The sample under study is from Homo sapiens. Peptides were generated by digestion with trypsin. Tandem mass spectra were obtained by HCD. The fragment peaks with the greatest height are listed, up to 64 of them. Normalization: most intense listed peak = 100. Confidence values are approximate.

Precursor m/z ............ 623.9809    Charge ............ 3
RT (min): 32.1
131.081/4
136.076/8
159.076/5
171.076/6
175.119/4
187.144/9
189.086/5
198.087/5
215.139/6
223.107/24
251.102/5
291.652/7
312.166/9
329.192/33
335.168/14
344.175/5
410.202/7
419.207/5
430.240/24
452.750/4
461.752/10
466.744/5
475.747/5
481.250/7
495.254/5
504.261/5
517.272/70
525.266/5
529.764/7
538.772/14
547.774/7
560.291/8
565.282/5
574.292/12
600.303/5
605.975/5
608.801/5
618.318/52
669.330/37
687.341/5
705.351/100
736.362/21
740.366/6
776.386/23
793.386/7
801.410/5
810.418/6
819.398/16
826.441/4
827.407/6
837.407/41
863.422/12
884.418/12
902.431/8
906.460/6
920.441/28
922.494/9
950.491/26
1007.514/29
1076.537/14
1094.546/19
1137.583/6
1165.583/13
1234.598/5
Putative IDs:
1) SYSRLETLGSASTSTPGR (99%)
Formula: C77H128N24O30
Calculated monoisotopic mass: 1868.9228 Da
Error: -1.0 ppm
Matched intensity: 82%
Backbone bonds with an ion: 12 of 17
Protein match: Sororin (CDCA5, Q96FF9)
Residues: 145-162
Species: Homo sapiens
Observed mass: 1868.921 Da
Order not fixed by the main ion series: S1-Y2, S3-E6, P16-G17
Peak labels:
175.119 → y1 +R
329.192 → y3 +PG
430.240 → y4 +T
517.272 → y5 +S
618.318 → y6 +T
705.351 → y7 +S
776.386 → y8 +A
863.422 → y9 +S
920.441 → y10 +G
810.418 → y16^2
251.102 → b2 +SY
736.362 → b6
837.407 → b7 +T
419.207 → b7^2
950.491 → b8 +L
475.747 → b8^2
1007.514 → b9 +G
504.261 → b9^2
1094.546 → b10 +S
547.774 → b10^2
1165.583 → b11 +A
312.166 → y3-NH3
600.303 → y6-H2O
687.341 → y7-H2O
344.175 → y7-H2O^2
902.431 → y10-H2O
801.410 → y16-H2O^2
819.398 → b7-H2O
410.202 → b7-H2O^2
466.744 → b8-H2O^2
495.254 → b9-H2O^2
1076.537 → b10-H2O
538.772 → b10-H2O^2
574.292 → b11-H2O^2
1234.598 → b12-H2O
223.107 → a2
922.494 → a8
1137.583 → a11
131.081 → internal-SA-CO
159.076 → internal-SA
171.076 → internal-ST-H2O
187.144 → internal-TL-CO
189.086 → internal-ST
215.139 → internal-TL
136.076 → immonium Y